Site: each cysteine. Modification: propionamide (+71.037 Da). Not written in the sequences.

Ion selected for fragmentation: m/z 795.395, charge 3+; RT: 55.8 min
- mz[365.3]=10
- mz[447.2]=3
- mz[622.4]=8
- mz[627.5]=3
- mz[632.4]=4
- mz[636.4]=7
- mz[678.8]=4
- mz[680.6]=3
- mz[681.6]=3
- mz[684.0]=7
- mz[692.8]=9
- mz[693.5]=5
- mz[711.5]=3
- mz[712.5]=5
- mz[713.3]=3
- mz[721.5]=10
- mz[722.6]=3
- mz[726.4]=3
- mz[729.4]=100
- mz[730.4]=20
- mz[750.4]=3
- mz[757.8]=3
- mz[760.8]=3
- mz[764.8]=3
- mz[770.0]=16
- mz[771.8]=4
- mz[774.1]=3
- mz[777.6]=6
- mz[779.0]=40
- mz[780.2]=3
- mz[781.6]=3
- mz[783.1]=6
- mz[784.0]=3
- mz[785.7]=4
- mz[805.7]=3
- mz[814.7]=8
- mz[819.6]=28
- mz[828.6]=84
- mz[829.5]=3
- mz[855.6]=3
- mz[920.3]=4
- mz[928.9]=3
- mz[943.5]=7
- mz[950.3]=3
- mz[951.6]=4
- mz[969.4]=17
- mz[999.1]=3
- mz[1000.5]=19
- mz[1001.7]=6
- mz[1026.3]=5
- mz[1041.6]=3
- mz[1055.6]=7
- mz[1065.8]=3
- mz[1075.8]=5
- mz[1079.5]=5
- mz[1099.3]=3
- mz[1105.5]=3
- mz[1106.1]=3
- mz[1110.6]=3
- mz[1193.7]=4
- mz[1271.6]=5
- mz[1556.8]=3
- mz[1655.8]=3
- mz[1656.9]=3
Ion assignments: 632.4 = y(5), 729.4 = y(6), 365.3 = y(6)(2+), 943.5 = y(8), 1000.5 = y(9), 969.4 = y(18)(2+), 1075.8 = y(20)(2+), 447.2 = b(4), 1041.6 = b(10), 1271.6 = b(12), 636.4 = b(12)(2+), 692.8 = b(13)(2+), 721.5 = b(14)(2+), 1556.8 = b(15), 779.0 = b(15)(2+), 1655.8 = b(16), 1105.5 = b(21)(2+), 770.0 = b(15)-H2O(2+), 819.6 = b(16)-H2O(2+), 828.6 = b(16)(2+) or y(7), 730.4 = y(6) 13C, 1001.7 = y(9) 13C, 1656.9 = b(16) 13C
Potential peptides:
#1 SFVIVEHAGTDDLGDVPENITR 99%
Mods: none; Share of listed intensity explained: 72%; Cleavages seen: 10 of 21; Measured neutral mass: 2383.163 Da

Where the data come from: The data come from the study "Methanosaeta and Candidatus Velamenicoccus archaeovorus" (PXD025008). Differential ultracentrifugation (10 000 S and 100 S), protein extraction, SDS-PAGE with 10 slices per lane, in-gel trypsin digestion, C18 ZipTip cleanup, Easy-nLC II nano-HPLC with LTQ Orbitrap Velos MS/MS. The proteins were cleaved with trypsin. These are CID spectra acquired on LTQ Orbitrap Velos. Fragment tolerance: 0.5 m/z.